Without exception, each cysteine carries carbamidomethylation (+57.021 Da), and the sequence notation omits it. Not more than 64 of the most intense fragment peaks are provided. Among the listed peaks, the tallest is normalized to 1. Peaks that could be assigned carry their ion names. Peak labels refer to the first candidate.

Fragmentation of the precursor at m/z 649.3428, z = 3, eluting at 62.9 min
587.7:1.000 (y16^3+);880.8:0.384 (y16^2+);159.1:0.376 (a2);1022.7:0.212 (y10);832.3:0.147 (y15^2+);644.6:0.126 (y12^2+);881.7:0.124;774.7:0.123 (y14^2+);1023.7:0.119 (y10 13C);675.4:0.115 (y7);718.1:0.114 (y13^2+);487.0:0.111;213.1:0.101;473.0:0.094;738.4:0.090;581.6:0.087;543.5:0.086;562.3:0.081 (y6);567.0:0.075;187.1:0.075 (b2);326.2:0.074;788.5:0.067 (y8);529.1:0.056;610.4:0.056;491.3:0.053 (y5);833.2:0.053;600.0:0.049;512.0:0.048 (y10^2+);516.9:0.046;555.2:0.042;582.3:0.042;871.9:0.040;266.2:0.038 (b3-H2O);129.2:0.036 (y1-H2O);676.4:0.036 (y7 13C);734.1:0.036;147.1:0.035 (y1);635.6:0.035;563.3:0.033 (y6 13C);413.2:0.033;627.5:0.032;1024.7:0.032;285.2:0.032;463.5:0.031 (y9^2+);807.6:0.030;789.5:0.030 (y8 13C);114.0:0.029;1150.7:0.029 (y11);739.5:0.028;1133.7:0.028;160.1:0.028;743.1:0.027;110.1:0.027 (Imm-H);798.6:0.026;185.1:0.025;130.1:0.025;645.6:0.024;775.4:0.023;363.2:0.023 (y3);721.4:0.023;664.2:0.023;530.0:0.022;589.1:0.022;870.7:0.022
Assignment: SVPDLFHQPHLLAGASEK
Est. probability: 0.99
Modified residues: none | Elemental formula: C88H136N24O26 | Precursor mass error: +0.4 ppm | Matched intensity: 65% | Cleavages seen: 14 of 17 | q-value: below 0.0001 | Source protein: Protein kinase (TGME49_231070, S8F667) | Organism: Toxoplasma gondii | Precursor neutral mass: 1945.007 Da

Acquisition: This one is from Toxoplasma gondii. The protease here was trypsin. Measurements were performed with Orbitrap Eclipse as the instrument. Fragment m/z values are accurate only to about 0.5.